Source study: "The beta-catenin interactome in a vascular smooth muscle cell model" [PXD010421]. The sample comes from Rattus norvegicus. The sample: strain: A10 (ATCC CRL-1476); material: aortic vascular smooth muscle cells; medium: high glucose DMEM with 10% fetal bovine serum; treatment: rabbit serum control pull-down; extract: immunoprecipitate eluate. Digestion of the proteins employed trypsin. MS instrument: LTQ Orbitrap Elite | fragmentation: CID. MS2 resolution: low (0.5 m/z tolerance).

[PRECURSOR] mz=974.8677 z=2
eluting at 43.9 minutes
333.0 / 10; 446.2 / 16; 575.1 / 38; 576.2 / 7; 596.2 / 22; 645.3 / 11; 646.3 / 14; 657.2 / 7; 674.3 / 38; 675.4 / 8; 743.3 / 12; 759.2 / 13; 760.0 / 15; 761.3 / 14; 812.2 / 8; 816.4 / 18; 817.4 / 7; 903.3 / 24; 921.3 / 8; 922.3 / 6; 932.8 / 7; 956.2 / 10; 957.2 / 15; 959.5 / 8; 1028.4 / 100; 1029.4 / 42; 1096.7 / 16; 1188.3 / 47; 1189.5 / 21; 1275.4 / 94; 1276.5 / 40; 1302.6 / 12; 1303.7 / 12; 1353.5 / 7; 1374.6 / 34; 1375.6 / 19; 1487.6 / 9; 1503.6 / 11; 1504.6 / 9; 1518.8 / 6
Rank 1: [+57.0215]-C[+57.0215]DLEVSC[+57.0215]PDGYTC[+57.0215]C[+57.0215]R
Assignment confidence: leaning, 70%
Other possibilities: none
Observed mass: 1947.721 Da
Annotated peaks: y_8 at 1028.4; y_10 at 1275.4; y_9 at 1188.3; y_8 isotope at 1029.4; y_10 isotope at 1276.5; b_4 at 575.1; b_5 at 674.3; y_11 at 1374.6; b_7-H2O at 903.3; y_4 at 596.2; y_9 isotope at 1189.5; y_11 isotope at 1375.6; y_6 at 816.4; b_3 at 446.2; a_5 at 646.3; b_6 at 761.3; y_5 at 759.2; b_6-H2O at 743.3; y_12 at 1503.6; b_2 at 333.0; y_12 isotope at 1504.6; b_5 isotope at 675.4; b_7 at 921.3; y_6 isotope at 817.4; b_4 isotope at 576.2; b_11 at 1353.5; b_5-NH3 at 657.2